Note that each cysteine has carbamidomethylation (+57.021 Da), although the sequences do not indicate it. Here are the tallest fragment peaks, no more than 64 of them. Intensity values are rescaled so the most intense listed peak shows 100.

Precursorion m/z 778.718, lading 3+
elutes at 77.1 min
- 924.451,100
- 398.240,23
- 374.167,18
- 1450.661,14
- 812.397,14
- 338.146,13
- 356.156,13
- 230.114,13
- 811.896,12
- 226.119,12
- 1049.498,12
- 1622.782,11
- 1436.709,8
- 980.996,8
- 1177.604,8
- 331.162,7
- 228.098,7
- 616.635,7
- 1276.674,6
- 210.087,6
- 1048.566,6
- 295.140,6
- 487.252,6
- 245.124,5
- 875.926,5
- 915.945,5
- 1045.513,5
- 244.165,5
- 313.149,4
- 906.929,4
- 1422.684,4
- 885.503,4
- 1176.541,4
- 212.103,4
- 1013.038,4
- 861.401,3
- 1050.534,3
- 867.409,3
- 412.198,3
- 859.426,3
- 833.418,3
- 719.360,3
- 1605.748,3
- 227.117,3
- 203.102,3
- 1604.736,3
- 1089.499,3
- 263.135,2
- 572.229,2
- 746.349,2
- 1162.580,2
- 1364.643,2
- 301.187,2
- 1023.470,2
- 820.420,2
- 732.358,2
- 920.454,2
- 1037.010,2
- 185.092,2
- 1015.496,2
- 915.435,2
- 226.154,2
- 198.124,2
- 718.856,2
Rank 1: [+43.0058]-TTQIPQWCVEYMRSLPGPK - confident, 99%
Mods: carbamylation on the N-terminus | Formula: C103H160N28O30S2 | Share of listed intensity explained: 68% | From protein: ATP-dependent RNA helicase DHX15 (DHX15, O43143) | Species: Homo sapiens | Neutral mass: 2333.132 Da | Order not shown by the fragments: T1-Q3, M12-L15, P18-K19
Marked peaks: 244.17: y2, 301.19: y3, 398.24: y4, 885.50: y8, 1048.57: y9, 1177.60: y10, 1276.67: y11, 1436.71: y12, 718.86: y12++, 1622.78: y13, 811.90: y13++, 875.93: y14++, 924.45: y15++, 981.00: y16++, 374.17: b3, 487.25: b4, 226.15: y2-H2O, 1605.75: y13-NH3, 867.41: y14-NH3++, 915.95: y15-NH3++, 228.10: b2-H2O, 356.16: b3-H2O, 198.12: internal PQ-CO, 212.10: internal TQ-H2O, 226.12: internal PQ, 230.11: internal TQ, 412.20: internal PQW, 572.23: internal PQWC, 719.36: y12++ M+1, 812.40: y13++ M+1

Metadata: The sample derives from Homo sapiens. Sample details: strain: U2OS; treatment: hydroxyurea; time: 24 h; extract: His10-SUMO-2 conjugate purification (denaturing). Digestion: trypsin. The fragments were produced by HCD.